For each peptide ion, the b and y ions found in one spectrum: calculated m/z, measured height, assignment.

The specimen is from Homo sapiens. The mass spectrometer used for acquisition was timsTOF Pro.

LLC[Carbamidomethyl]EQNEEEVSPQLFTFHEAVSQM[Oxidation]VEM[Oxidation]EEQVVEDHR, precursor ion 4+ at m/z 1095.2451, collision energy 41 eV
227.175 / 909 b2; 312.178 / 999 y2; 387.206 / 988 b3; 506.246 / 741 y8^2+; 516.249 / 595 b4; 556.247 / 539 y4; 644.307 / 887 b5; 655.316 / 729 y5; 754.384 / 573 y6; 758.341 / 606 y12^2+
758.350 / 786 b6; 882.443 / 674 y7; 887.393 / 135 b7; 1016.435 / 820 b8; 1101.512 / 595 b18^2+; 1140.528 / 663 y9; 1145.478 / 404 b9; 1231.042 / 954 y20^2+; 1281.565 / 752 y21^2+

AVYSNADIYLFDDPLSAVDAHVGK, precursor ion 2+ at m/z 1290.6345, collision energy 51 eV
511.299 / 455 y5; 626.326 / 999 y6; 721.315 / 691 b7; 834.399 / 147 b8; 883.463 / 793 y9; 1093.600 / 867 y11

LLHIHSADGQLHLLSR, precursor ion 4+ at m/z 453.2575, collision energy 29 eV
262.151 / 999 y2; 307.692 / 500 b5^2+; 313.193 / 409 y5^2+; 364.234 / 583 b3; 375.235 / 423 y3; 444.240 / 624 b8^2+; 462.275 / 486 y8^2+; 477.318 / 173 b4; 488.319 / 472 y4; 519.788 / 354 y9^2+
555.307 / 389 y10^2+; 625.378 / 513 y5; 661.852 / 368 b12^2+; 667.352 / 444 y12^2+; 701.409 / 250 b6; 738.462 / 652 y6; 923.542 / 423 y8; 1038.569 / 153 y9; 1196.638 / 375 y11

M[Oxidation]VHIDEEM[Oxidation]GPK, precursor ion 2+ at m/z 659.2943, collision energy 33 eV
247.111 / 999 b2; 301.187 / 100 y3; 384.170 / 529 b3; 448.222 / 240 y4; 497.254 / 519 b4; 577.265 / 709 y5; 706.308 / 689 y6; 741.324 / 200 b6; 821.335 / 480 y7; 934.419 / 669 y8
1017.402 / 110 b8; 1071.478 / 629 y9; 1074.423 / 270 b9; 1170.546 / 110 y10

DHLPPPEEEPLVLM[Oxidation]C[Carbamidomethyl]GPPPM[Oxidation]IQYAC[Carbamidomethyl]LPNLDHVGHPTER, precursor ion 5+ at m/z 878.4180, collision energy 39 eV
253.093 / 919 b2; 329.171 / 500 b6^2+; 366.177 / 741 b3; 405.209 / 330 y3; 463.230 / 500 b4; 502.262 / 282 y4; 522.735 / 765 b9^2+; 560.283 / 532 b5; 571.262 / 564 b10^2+; 627.804 / 475 b11^2+
639.321 / 105 y5; 657.336 / 451 b6; 677.338 / 443 b12^2+; 686.342 / 580 y12^2+; 696.342 / 226 y6; 733.880 / 242 b13^2+; 742.884 / 814 y13^2+; 786.378 / 435 b7; 795.411 / 258 y7; 807.398 / 516 b14^2+
822.899 / 314 y14^2+; 858.418 / 201 y15^2+; 915.421 / 637 b8; 932.470 / 387 y8; 939.949 / 854 y16^2+; 1003.979 / 395 y17^2+; 1012.976 / 403 b18^2+; 1044.463 / 999 b9; 1047.497 / 193 y9; 1060.521 / 612 y18^2+
1061.503 / 580 b19^2+; 1134.038 / 379 y19^2+; 1135.021 / 330 b20^2+; 1141.516 / 97 b10; 1182.565 / 379 y20^2+; 1254.600 / 89 b11; 1255.592 / 346 b22^2+; 1274.624 / 419 y11; 1279.618 / 540 y22^2+; 1353.668 / 298 b12
1371.676 / 250 y12; 1388.144 / 411 y24^2+

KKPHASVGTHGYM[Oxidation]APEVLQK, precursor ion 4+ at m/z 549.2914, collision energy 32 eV
257.197 / 281 b2; 275.171 / 866 y2; 357.213 / 679 y6^2+; 374.727 / 359 b7^2+; 388.255 / 851 y3; 403.238 / 421 b8^2+; 466.250 / 312 y8^2+; 487.324 / 390 y4; 491.309 / 94 b4; 522.291 / 710 b10^2+
550.802 / 187 b11^2+; 616.366 / 156 y5; 632.333 / 999 b12^2+; 644.821 / 656 y11^2+; 695.345 / 507 y12^2+; 705.851 / 429 b13^2+; 713.419 / 780 y6; 723.856 / 484 y13^2+; 741.370 / 687 b14^2+; 748.446 / 187 b7
773.390 / 203 y14^2+; 784.456 / 390 y7; 805.468 / 367 b8; 852.425 / 281 y16^2+; 903.951 / 297 b17^2+; 931.492 / 86 y8; 1151.577 / 343 y10

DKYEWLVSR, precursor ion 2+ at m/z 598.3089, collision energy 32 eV
244.129 / 257 b2; 262.151 / 165 y2; 361.219 / 141 y3; 407.193 / 322 b3; 474.303 / 359 y4; 536.235 / 245 b4; 660.383 / 999 y5; 722.314 / 113 b5; 789.425 / 438 y6; 835.398 / 74 b6
934.467 / 129 b7; 952.489 / 352 y7; 1021.499 / 205 b8

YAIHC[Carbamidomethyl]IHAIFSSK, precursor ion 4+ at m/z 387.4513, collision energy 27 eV
234.145 / 491 y2; 235.108 / 652 b2; 321.177 / 999 y3; 348.192 / 669 b3; 448.216 / 517 b7^2+; 468.245 / 618 y4; 485.251 / 313 b4; 540.276 / 474 b9^2+; 581.329 / 457 y5; 645.281 / 500 b5
652.366 / 356 y6; 758.365 / 423 b6; 789.425 / 212 y7; 895.424 / 517 b7

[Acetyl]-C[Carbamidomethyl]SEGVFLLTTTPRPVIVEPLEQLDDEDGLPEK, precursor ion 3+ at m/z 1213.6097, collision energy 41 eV
373.208 / 400 y3; 419.123 / 856 b3; 476.145 / 609 b4; 543.314 / 124 y5; 575.213 / 999 b5; 658.341 / 752 y6; 722.281 / 523 b6; 787.383 / 304 y7; 799.383 / 438 y14^2+; 835.365 / 599 b7
902.410 / 276 y8; 913.439 / 476 y16^2+; 948.450 / 409 b8; 1017.437 / 266 y9; 1021.535 / 989 b18^2+; 1049.497 / 847 b9; 1068.041 / 495 y19^2+; 1070.061 / 457 b19^2+; 1194.618 / 809 y21^2+; 1245.142 / 371 y22^2+
1258.580 / 361 y11; 1295.666 / 599 y23^2+; 1311.696 / 476 b23^2+; 1346.190 / 514 y24^2+; 1402.732 / 485 y25^2+; 1459.274 / 771 y26^2+; 1582.342 / 714 y28^2+; 1633.811 / 485 b29^2+; 1700.868 / 95 b15

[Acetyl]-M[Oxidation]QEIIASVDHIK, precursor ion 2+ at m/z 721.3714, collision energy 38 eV
318.112 / 649 b2; 397.256 / 304 y3; 447.154 / 999 b3; 512.283 / 243 y4; 560.238 / 522 b4; 611.351 / 218 y5; 673.323 / 249 b5; 698.383 / 264 y6; 744.360 / 213 b6; 769.420 / 304 y7
882.504 / 426 y8; 995.588 / 259 y9; 1124.631 / 188 y10; 1252.690 / 61 y11